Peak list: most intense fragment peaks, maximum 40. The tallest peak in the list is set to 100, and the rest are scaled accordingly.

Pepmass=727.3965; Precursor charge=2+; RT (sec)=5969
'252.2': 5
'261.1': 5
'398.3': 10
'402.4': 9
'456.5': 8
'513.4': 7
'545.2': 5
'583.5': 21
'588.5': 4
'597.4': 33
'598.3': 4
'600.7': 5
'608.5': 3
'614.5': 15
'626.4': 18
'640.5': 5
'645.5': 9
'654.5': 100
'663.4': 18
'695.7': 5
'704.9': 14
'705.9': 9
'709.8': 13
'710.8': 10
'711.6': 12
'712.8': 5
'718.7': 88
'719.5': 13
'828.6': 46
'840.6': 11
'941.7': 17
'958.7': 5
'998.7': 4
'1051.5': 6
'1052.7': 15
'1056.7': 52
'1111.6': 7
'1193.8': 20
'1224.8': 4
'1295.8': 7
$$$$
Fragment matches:
261.1  y2 +NQ
398.3  y3 +H
626.4  y5 +ID
998.7  y9
1111.6  y10 +L
456.5  b2 +(+229.16)-LL
600.7  b4 +GS
828.6  b6 +LD
941.7  b7 +I
1056.7  b8 +D
1193.8  b9 +H
597.4  b9^2+
654.5  b10^2+ +N
608.5  y5-18
583.5  b4-17
645.5  b10-18^2+
718.7  precursor-18^2+
Proposed peptide: (+229.16)-LLGSLDIDHNQ (confidence 99%)
Mods: a TMT 6/10/11-plex tag on the N-terminus | Calculated monoisotopic mass: 1452.7775 Da | Error: +0.6 ppm | Matched intensity: 69% | Bonds covered: 8 of 10 | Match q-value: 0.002 | Peptide ends: one end was not made by the enzyme

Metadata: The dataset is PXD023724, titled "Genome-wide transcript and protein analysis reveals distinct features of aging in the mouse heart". Origin (species): Mus musculus. Experimental condition: strain: Diversity Outbred; material: heart; mixed in run: 10 mice of ages 6, 12 and 18 months, both sexes. Proteolysis was carried out with trypsin. The mass spectrometer used was Orbitrap Fusion, with CID as the fragmentation method. Low-resolution MS/MS; allow 0.5 m/z on fragment masses.